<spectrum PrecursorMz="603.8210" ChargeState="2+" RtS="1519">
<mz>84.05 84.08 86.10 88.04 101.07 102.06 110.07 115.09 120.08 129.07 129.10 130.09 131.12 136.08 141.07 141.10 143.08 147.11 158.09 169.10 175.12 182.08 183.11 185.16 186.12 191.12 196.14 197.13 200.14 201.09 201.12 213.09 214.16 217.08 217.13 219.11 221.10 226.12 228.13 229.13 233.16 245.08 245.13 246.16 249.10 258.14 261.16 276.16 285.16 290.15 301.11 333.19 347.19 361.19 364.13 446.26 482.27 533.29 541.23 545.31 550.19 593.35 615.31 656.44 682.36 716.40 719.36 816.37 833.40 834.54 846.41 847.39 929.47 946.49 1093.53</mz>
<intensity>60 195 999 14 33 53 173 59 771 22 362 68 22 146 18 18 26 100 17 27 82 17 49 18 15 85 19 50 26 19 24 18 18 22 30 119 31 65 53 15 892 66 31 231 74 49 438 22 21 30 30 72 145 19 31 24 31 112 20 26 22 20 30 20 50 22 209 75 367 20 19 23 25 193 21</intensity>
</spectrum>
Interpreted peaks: y1 +K = 147.11 | y2 +E = 276.16 | y3 +A = 347.19 | y4 +V = 446.26 | y5 +S = 533.29 | y7 +GE = 719.36 | y8 +N = 833.40 | y9 +I = 946.49 | b2 +LF = 261.16 | b5 +ING = 545.31 | y1-H2O = 129.10 | y1-NH3 = 130.09 | y2-H2O = 258.14 | y8-NH3 = 816.37 | a2 = 233.16 | int(IN-CO) = 200.14 | int(AE) = 201.09 | int(ES) = 217.08 | int(IN) = 228.13 | int(ING) = 285.16 | int(NGE) = 301.11 | imm(E-H2O) = 84.05 | imm(K-NH3) = 84.08 | imm(L/I) = 86.10 | imm(E) = 102.06 | imm(F) = 120.08
Best hit: LFINGESVAEK (very high)
PTMs: none
Elemental formula: C54H87N13O18
Theoretical neutral mass: 1205.6292 Da
Precursor error: -1.5 ppm
Precursor neutral mass: 1205.627 Da

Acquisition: Proteins were digested with trypsin. The measurements were made on Q Exactive.